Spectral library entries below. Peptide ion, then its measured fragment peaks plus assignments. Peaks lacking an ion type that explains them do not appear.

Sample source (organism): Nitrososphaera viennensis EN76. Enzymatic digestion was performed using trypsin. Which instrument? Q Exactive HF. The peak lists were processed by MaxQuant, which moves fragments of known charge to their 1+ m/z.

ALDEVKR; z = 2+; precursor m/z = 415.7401
72.081	6	imm. V
84.081	12	imm. K-NH3
86.097	69	imm. L/I
157.134	91	a2
175.119	21	y1
185.128	21	b2
300.155	5	b3
303.214	5	y2
323.679	12	y5^2
402.283	11	y3
531.325	23	y4
628.344	5	y5-H2O
629.324	5	y5-NH3
646.351	100	y5
759.435	30	y6
Est. probability: 99%

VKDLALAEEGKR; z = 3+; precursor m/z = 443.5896
102.055	25	imm. E
175.119	35	y1
345.183	11	y6^2
360.235	25	y3
437.243	17	y8^2
489.277	53	y4
618.321	54	y5
689.358	100	y6
802.445	43	y7
873.477	29	y8
1101.589	35	y10
1229.686	39	y11
Est. probability: 99%

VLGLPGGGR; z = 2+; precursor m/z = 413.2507
70.066	8	imm. P
72.081	40	imm. V
86.097	45	imm. L/I
143.118	4	internal LG-CO
171.112	4	internal LG
175.119	6	y1
185.165	49	a2
213.160	26	b2
222.122	9	y5^2
270.181	52	b3
284.196	2	internal LGL
289.161	3	y3
346.182	2	y4
426.207	7	y5-NH3
443.235	100	y5
613.340	65	y7
Est. probability: 99%

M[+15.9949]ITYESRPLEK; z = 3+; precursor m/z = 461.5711
102.055	17	imm. E
129.102	49	y1-H2O
130.086	44	y1-NH3
136.076	28	imm. Y
147.113	52	y1
197.129	11	b2-CH4SO
233.132	81	a2
258.145	11	y2-H2O
486.291	12	y4
729.424	85	y6
840.455	24	y7-H2O
858.468	100	y7
1021.531	75	y8
1043.550	12	b9-CH4SO
1104.567	14	y9-H2O
1122.578	100	y9
1172.592	19	b10-CH4SO
Est. probability: 99%